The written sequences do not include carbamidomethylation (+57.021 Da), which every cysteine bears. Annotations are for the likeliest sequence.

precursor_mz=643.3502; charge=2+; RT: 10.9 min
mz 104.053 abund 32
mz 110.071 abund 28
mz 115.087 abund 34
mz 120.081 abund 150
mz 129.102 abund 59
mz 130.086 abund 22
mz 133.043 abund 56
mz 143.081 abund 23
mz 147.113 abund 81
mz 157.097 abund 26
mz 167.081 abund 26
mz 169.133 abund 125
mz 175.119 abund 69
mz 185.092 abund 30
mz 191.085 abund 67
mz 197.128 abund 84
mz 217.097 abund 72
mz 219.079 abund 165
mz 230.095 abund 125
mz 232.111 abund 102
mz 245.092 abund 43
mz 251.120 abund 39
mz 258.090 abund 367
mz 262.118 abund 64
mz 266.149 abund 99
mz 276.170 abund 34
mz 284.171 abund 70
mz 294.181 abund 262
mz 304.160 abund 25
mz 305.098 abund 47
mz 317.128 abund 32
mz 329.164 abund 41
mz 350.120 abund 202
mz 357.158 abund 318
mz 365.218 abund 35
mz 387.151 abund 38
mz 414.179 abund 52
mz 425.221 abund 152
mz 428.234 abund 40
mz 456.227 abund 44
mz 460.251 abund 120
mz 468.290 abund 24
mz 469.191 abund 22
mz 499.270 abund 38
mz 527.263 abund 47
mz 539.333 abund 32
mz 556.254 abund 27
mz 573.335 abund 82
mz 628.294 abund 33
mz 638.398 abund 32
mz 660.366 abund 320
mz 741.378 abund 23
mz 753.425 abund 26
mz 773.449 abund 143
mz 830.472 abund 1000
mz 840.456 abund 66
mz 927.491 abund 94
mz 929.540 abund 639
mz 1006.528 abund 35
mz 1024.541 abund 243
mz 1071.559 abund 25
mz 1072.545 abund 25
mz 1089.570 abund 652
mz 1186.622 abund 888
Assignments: {"y(1)": 175.119, "y(2)": 304.160, "y(4)": 460.251, "y(5)": 573.335, "y(6)": 660.366, "y(7)": 773.449, "y(8)": 830.472, "y(9)": 929.540, "y(10)": 1089.570, "y(11)": 1186.622, "b(2)": 197.128, "b(3)": 357.158, "b(4)": 456.227, "y(10)-H2O": 1071.559, "y(10)-NH3": 1072.545, "a(2)": 169.133, "a(3)": 329.164, "a(4)": 428.234, "internal-VG-CO": 129.102, "internal-VG": 157.097, "internal-PC-CO": 230.095, "internal-PC": 258.090, "internal-CVG": 317.128, "internal-PCVG": 414.179, "internal-PCVGL": 527.263, "C(cam) immonium": 133.043}
Proposed sequence: VPCVGLSIGVER 99%
Formula: C55H96N16O17S; Calculated monoisotopic mass: 1284.6860 Da; Precursor error: -0.1 ppm; Share of listed intensity explained: 67%; Cleavages seen: 10 of 11; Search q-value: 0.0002; Residues whose order the peaks leave open: G9-V10

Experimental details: Peptides were produced with trypsin as the protease. MS instrument: Orbitrap Fusion Lumos.